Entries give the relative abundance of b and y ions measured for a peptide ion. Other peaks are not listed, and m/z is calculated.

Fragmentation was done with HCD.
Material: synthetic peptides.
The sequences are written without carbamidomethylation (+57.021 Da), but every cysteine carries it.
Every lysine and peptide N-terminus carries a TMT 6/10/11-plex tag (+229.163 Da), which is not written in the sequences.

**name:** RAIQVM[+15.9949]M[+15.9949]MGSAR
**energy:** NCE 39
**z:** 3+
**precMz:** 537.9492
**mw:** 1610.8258
175.119	940 = y1
193.639	160 = b1^2
229.158	130 = b2^2
246.156	100 = y2
285.700	170 = b3^2
333.188	70 = y3
334.646	20 = y6^2
349.729	1000 = b4^2
386.271	250 = b1
390.210	600 = y4
399.263	590 = b5^2
472.781	480 = b6^2
521.250	40 = y5
570.393	200 = b3
668.285	110 = y6
683.846	20 = b10^2
698.451	230 = b4
719.364	50 = b11^2
797.519	80 = b5
815.321	30 = y7
END

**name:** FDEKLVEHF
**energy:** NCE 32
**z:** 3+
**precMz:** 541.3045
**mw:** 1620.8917
166.086	50 = y1
303.145	200 = y2
377.239	10 = b1
432.188	40 = y3
489.787	170 = b4^2
492.266	130 = b2
546.329	390 = b5^2
565.824	20 = y7^2
595.863	370 = b6^2
621.308	20 = b3
623.337	10 = y8^2
660.384	1000 = b7^2
728.914	40 = b8^2
END

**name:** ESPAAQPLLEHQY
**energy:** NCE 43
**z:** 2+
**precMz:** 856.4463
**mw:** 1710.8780
182.081	50 = y1
310.140	50 = y2
359.213	330 = b1
446.245	350 = b2
447.199	110 = y3
543.298	30 = b3
576.241	10 = y4
614.335	620 = b4
685.372	600 = b5
813.430	1000 = b6
899.462	20 = y7
910.483	50 = b7
1023.567	130 = b8
1136.651	50 = b9
1265.694	50 = b10
END

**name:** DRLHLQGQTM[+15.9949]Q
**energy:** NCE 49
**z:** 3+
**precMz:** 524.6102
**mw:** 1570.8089
147.076	450 = y1
251.153	350 = b2^2
294.112	70 = y2
307.695	40 = b3^2
345.197	240 = b1
376.224	1000 = b4^2
432.766	500 = b5^2
496.796	680 = b6^2
501.298	170 = b2
525.306	590 = b7^2
589.336	250 = b8^2
614.382	70 = b3
751.441	180 = b4
864.525	70 = b5
1049.605	50 = b7
END

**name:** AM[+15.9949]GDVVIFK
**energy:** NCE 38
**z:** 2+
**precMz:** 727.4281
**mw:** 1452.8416
301.207	591 = b1
376.276	753 = y1
448.243	75 = b2
505.264	21 = b3
523.344	1000 = y2
620.291	290 = b4
636.428	720 = y3
719.360	151 = b5
735.497	409 = y4
818.428	215 = b6
834.565	505 = y5
931.512	118 = b7
949.592	75 = y6
1006.613	301 = y7
1078.580	54 = b8
END

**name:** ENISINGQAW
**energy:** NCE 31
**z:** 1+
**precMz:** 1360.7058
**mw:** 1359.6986
359.213	190 = b1
473.256	440 = b2
586.340	530 = b3
673.372	1000 = b4
786.456	420 = b5
900.499	480 = b6
957.520	340 = b7
1085.579	650 = b8
1156.616	340 = b9
END

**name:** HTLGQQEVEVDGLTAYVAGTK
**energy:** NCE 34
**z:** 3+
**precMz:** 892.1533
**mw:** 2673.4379
367.229	80 = b1
376.276	270 = y1
383.724	50 = b5^2
434.260	10 = y6^2
447.753	240 = b6^2
468.277	60 = b2
477.323	210 = y2
512.275	980 = b7^2
534.345	930 = y3
561.809	540 = b8^2
581.361	120 = b3
605.382	930 = y4
626.330	1000 = b9^2
638.382	60 = b4
675.864	250 = b10^2
704.450	460 = y5
733.378	330 = b11^2
761.889	530 = b12^2
766.441	160 = b5
818.431	110 = b13^2
867.514	380 = y6
868.954	90 = b14^2
894.500	100 = b6
904.473	50 = b15^2
938.551	190 = y7
986.005	10 = b16^2
1023.542	150 = b7
1039.599	190 = y8
1122.610	150 = b8
1152.683	10 = y9
1209.704	40 = y10
1251.653	130 = b9
1324.731	50 = y11
1350.721	60 = b10
1423.799	10 = y12
1465.748	50 = b11
1522.770	30 = b12
1635.854	10 = b13
END

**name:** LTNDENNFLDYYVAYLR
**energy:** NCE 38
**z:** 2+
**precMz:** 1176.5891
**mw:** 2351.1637
175.119	470 = y1
288.203	100 = y2
343.254	700 = b1
444.302	250 = b2
451.266	130 = y3
522.303	180 = y4
558.345	140 = b3
621.372	100 = y5
673.372	690 = b4
784.435	110 = y6
802.414	210 = b5
916.457	180 = b6
947.499	1000 = y7
1030.500	260 = b7
1062.526	110 = y8
1175.609	70 = y9
1177.569	180 = b8
1290.653	50 = b9
1322.678	60 = y10
1405.680	170 = b10
1436.721	50 = y11
1550.764	50 = y12
1568.743	40 = b11
1679.806	90 = y13
END

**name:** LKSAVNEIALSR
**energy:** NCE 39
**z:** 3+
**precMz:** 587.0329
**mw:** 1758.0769
175.119	370 = y1
262.151	50 = y2
343.254	110 = b1
350.760	110 = b2^2
375.235	50 = y3
394.276	150 = b3^2
429.794	380 = b4^2
446.272	140 = y4
479.328	250 = b5^2
536.350	330 = b6^2
559.356	200 = y5
600.871	1000 = b7^2
657.413	320 = b8^2
688.399	70 = y6
692.932	390 = b9^2
708.922	140 = y11^2
749.474	40 = b10^2
792.990	100 = b11^2
858.581	10 = b4
901.510	80 = y8
972.547	40 = y9
1059.579	60 = y10
1200.735	20 = b7
END